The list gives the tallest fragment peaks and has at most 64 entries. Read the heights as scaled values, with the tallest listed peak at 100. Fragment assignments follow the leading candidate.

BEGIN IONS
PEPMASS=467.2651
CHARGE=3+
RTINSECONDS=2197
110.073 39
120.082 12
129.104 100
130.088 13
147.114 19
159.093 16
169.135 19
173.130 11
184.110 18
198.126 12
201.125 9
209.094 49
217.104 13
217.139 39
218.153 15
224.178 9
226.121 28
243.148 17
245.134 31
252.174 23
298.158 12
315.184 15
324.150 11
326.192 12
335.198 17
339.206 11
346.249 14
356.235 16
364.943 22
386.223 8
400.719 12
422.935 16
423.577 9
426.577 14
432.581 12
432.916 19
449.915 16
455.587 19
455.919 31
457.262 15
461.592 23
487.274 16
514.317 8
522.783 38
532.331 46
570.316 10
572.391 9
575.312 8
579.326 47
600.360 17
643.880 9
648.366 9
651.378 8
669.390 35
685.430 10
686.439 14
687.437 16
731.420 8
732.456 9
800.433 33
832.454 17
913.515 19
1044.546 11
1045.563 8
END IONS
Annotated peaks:
147.114 y1
218.153 y2
346.249 y3
532.331 y4
669.390 y5
335.198 y5++
800.433 y6
400.719 y6++
913.515 y7
457.262 y7++
522.783 y8++
579.326 y9++
243.148 b2
356.235 b3
487.274 b4
600.360 b5
129.104 y1-H2O
130.088 y1-NH3
201.125 y2-NH3
514.317 y4-H2O
226.121 b2-NH3
339.206 b3-NH3
461.592 parent-NH3+++
217.139 int LM-CO
245.134 int LM
315.184 int WK
324.150 int HW
386.223 int WKA
110.073 imm H
159.093 imm W
Possible identities: {"NKLMIMHWKAK": 0.99}
Elemental formula: C64H106N18O13S2
Share of listed intensity explained: 60%
Bond coverage: 9 of 10
Protein's organism: Homo sapiens
Precursor neutral mass: 1398.773 Da

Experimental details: Derived from Homo sapiens. Proteins were digested with trypsin. Fragmented by HCD.